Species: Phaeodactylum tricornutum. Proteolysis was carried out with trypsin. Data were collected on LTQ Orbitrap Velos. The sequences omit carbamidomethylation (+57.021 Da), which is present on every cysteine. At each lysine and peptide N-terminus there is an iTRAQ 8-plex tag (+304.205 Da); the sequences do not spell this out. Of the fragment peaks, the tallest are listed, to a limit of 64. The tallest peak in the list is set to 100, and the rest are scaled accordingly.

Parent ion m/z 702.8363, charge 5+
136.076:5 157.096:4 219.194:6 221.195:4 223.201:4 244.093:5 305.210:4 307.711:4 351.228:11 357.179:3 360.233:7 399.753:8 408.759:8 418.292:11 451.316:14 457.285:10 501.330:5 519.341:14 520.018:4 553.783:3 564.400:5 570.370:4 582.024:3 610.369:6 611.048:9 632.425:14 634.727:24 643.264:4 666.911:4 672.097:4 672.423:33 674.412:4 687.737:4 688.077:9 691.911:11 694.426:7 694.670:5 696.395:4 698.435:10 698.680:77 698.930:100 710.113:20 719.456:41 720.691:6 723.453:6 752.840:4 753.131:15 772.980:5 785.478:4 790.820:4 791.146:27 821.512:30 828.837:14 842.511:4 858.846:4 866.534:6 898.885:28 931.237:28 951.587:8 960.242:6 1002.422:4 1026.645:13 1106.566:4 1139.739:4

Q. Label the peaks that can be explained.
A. 451.316 y(1) +K; 520.018 y(5)³⁺; 611.048 y(8)³⁺ +SAD; 951.587 y(9)²⁺ +A; 634.727 y(9)³⁺; 672.423 y(10)³⁺ +I; 710.113 y(11)³⁺ +L; 753.131 y(12)³⁺ +E; 791.146 y(13)³⁺ +N; 828.837 y(14)³⁺ +L; 866.534 y(15)³⁺ +L; 898.885 y(16)³⁺ +P; 931.237 y(17)³⁺ +P; 960.242 y(18)³⁺ +S; 418.292 b(1) +L; 519.341 b(2) +T; 632.425 b(3) +I; 719.456 b(4) +S; 1026.645 b(7) +PPL; 501.330 b(2)-H2O; 244.093 internal NE; 305.210 whole tag

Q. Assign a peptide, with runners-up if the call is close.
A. LTISPPLLNELIASADKLEKK, probability 99%

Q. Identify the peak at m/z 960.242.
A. At m/z 960.242 the ion is y(18)³⁺, which denotes the last 18 residues (SPPLLNELIASADKLEKK), charge 3+.

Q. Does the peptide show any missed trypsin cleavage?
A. Uncut after K17 and K20; total 2.

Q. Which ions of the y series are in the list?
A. y1, y5, y8, y9, y10, y11, y12, y13, y14, y15, y16, y17 and y18.

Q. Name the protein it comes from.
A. Transaldolase (PTTT1_LOCUS7228, A0A8J9X1Q8), residues 168 to 188.